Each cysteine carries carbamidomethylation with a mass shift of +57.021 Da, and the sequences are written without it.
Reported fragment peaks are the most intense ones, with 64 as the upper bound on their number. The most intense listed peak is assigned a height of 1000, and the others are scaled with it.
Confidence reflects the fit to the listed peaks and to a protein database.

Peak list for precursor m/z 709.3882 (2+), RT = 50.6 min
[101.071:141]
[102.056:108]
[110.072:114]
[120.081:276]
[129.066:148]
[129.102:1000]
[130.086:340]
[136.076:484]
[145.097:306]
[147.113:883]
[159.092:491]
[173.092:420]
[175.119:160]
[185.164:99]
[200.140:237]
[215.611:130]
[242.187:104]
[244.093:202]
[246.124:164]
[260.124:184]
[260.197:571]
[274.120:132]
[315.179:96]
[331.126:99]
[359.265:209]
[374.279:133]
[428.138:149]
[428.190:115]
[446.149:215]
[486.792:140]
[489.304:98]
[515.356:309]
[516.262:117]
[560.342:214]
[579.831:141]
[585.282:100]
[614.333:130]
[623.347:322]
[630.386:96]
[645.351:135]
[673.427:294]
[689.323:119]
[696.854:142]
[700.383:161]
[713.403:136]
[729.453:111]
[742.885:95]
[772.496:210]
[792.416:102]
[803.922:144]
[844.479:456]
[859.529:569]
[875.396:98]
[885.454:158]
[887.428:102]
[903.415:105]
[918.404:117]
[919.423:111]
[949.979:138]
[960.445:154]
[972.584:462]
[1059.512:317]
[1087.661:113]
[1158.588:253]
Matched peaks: 147.113 -> y1, 260.197 -> y2, 359.265 -> y3, 515.356 -> y5, 630.386 -> y6, 729.453 -> y7, 844.479 -> y8, 972.584 -> y9, 486.792 -> y9(2+), 579.831 -> y10(2+), 623.347 -> y11(2+), 173.092 -> b2, 260.124 -> b3, 689.323 -> b6, 903.415 -> b8, 960.445 -> b9, 1059.512 -> b10, 1158.588 -> b11, 129.102 -> y1-H2O, 130.086 -> y1-NH3, 242.187 -> y2-H2O, 428.190 -> b4-H2O, 145.097 -> a2, 700.383 -> prec-H2O(2+), 246.124 -> SW-CO internal, 274.120 -> SW internal, 159.092 -> Imm-W
Assignment: TASWKDVDGVVIK
How sure: 99%
Molecular formula: C64H104N16O20
Monoisotopic mass: 1416.7613 Da
Bonds covered: 11 of 12
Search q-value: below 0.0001
Precursor neutral mass: 1416.762 Da
Residues the ladder does not order: T1-A2

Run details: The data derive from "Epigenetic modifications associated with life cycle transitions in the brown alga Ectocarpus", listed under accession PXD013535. The sample was prepared from Ectocarpus siliculosus. Conditions of this sample: strain: Ec32; material: histones from isolated nuclei; extract: acid-extracted histones, SDS-PAGE gel band, protease digest. Digestion of the proteins employed trypsin. Fragmentation was carried out by HCD, with Q Exactive HF-X as the instrument.